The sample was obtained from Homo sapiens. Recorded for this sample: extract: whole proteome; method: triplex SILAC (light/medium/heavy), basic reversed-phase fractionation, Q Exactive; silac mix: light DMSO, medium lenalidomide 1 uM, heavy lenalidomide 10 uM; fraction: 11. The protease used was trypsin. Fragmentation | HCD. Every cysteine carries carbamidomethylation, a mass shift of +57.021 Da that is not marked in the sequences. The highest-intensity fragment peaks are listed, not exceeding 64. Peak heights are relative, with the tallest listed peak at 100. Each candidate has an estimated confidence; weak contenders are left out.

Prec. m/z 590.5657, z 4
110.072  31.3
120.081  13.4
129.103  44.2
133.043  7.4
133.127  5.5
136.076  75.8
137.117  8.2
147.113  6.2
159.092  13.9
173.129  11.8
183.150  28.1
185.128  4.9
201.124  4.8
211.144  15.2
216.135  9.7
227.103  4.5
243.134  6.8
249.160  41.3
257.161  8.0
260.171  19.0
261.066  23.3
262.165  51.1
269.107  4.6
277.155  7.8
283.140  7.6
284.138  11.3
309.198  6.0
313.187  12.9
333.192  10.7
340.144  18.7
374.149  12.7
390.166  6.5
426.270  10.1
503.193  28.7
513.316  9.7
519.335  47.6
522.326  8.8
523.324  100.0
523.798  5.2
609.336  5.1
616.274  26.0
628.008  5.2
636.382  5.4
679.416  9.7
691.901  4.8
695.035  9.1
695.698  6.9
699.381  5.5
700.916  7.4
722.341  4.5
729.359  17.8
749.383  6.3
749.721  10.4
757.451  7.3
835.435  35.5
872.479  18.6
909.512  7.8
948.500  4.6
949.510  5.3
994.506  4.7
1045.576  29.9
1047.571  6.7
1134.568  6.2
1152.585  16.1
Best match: LYAMHPWVTSKPLPEYLWK (near certain)
PTMs: none
Chemical formula: C116H167N25O26S
Monoisotopic mass: 2358.2235 Da
Error: +4.3 ppm
Backbone bonds with an ion: 8 of 18
Organism: Homo sapiens
Observed mass: 2358.234 Da
Residues the ladder does not order: A3-H5, P6-K11, P12-L13, P14-E15, Y16-L17
Fragment matches: 147.113 is y1 +K; 333.192 is y2 +W; 609.336 is y4 +YL; 835.435 is y6 +PE; 1045.576 is y8 +PL; 872.479 is y14^2; 695.035 is y17^3 +AMH; 749.383 is y18^3 +Y; 277.155 is b2 +LY; 129.103 is y1-H2O; 249.160 is a2; 313.187 is internal-SKP; 340.144 is internal-AMH; 390.166 is internal-PEY; 426.270 is internal-SKPL; 699.381 is internal-PWVTSK; 110.072 is immonium H; 136.076 is immonium Y; 159.092 is immonium W; 749.721 is y18^3 isotope